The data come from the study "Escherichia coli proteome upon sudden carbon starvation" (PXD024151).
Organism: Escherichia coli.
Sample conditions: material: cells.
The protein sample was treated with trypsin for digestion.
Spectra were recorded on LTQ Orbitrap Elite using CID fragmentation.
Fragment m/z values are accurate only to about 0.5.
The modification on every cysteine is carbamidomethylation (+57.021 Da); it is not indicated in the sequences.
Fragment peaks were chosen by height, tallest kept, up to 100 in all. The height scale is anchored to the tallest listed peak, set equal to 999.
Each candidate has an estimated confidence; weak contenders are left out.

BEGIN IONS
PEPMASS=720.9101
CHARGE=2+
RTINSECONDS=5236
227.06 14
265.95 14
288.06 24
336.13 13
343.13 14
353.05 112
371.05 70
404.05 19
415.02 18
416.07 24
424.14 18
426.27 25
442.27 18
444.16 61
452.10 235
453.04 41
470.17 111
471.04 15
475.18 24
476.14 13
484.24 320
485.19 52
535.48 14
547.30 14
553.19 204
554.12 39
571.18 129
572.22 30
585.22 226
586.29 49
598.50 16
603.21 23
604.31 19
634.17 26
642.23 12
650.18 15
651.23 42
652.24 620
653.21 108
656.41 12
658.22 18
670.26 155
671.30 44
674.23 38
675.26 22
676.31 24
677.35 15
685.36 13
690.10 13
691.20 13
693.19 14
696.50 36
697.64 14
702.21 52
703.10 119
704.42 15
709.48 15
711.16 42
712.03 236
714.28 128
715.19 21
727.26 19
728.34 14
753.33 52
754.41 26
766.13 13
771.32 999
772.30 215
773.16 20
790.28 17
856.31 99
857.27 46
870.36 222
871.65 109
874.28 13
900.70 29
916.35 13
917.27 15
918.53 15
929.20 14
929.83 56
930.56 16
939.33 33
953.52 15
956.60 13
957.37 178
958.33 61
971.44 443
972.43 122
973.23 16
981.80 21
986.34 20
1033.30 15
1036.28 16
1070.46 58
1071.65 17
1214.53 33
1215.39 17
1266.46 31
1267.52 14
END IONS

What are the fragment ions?
288.06 is y2+, 484.24 is y4+, 585.22 is y5+, 714.28 is y6+, 771.32 is y7+, 870.36 is y8+, 971.44 is y9+, 1070.46 is y10+, 1214.53 is y12+, 651.23 is y13++, 371.05 is b4+, 470.17 is b5+, 571.18 is b6+, 670.26 is b7+, 856.31 is b9+, 957.37 is b10+, 1266.46 is b13+, 753.33 is y7-H2O+, 353.05 is b4-H2O+, 452.10 is b5-H2O+, 553.19 is b6-H2O+, 652.24 is b7-H2O+, 939.33 is b10-H2O+, 712.03 is parent-H2O++, 453.04 is b5-H2O+ isotope, 471.04 is b5+ isotope, 485.19 is y4+ isotope, 572.22 is b6+ isotope, 586.29 is y5+ isotope, 653.21 is b7-H2O+ isotope, 671.30 is b7+ isotope, 715.19 is y6+ isotope, 754.41 is y7-H2O+ isotope, 772.30 is y7+ isotope, 857.27 is b9+ isotope, 958.33 is b10+ isotope, 972.43 is y9+ isotope, 1071.65 is y10+ isotope, 1215.39 is y12+ isotope, 1267.52 is b13+ isotope

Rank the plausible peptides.
(+26.02)-LSGSVTVGETPVIR (0.85); or anything else (0.15)

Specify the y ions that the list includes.
y2, y4, y5, y6, y7, y8, y9, y10, y12 and y13.